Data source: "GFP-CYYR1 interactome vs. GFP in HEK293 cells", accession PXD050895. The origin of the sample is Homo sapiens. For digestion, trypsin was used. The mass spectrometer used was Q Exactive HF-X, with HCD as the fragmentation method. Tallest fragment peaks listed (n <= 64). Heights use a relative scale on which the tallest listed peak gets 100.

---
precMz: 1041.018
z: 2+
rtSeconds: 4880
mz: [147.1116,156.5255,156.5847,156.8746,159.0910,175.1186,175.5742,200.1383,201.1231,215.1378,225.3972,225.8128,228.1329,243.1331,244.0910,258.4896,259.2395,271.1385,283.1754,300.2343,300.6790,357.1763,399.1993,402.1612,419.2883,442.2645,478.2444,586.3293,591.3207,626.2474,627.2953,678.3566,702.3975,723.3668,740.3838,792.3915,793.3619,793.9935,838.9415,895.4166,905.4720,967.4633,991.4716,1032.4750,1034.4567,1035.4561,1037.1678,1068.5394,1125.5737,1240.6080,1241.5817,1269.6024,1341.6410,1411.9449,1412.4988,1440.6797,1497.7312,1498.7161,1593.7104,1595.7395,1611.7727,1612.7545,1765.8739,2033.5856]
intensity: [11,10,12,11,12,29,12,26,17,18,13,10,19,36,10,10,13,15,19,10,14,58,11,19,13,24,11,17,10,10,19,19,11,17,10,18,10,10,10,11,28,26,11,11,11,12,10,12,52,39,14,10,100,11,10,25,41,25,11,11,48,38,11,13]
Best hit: LENINGVTDGYLNSLCTVR, probability 99%
Formula: C88H145N25O31S
Calculated monoisotopic mass: 2080.0259 Da
Intensity explained: 53%
Backbone bonds with an ion: 14 of 18
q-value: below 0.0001
From protein: Desmoplakin (DSP, P15924)
Residues: 753-771
Taxon: Homo sapiens
Observed mass: 2080.021 Da
Fragment ions:
175.12: y1
478.24: y4
591.32: y5
678.36: y6
792.39: y7
905.47: y8
1068.54: y9
1125.57: y10
1240.61: y11
1341.64: y12
1497.73: y14
1611.77: y15
243.13: b2
357.18: b3
740.38: b7
723.37: b7-NH3
215.14: a2
200.14: NI-CO internal
201.12: VT internal
228.13: NI internal
244.09: EN internal
271.14: NGV internal
399.20: NING internal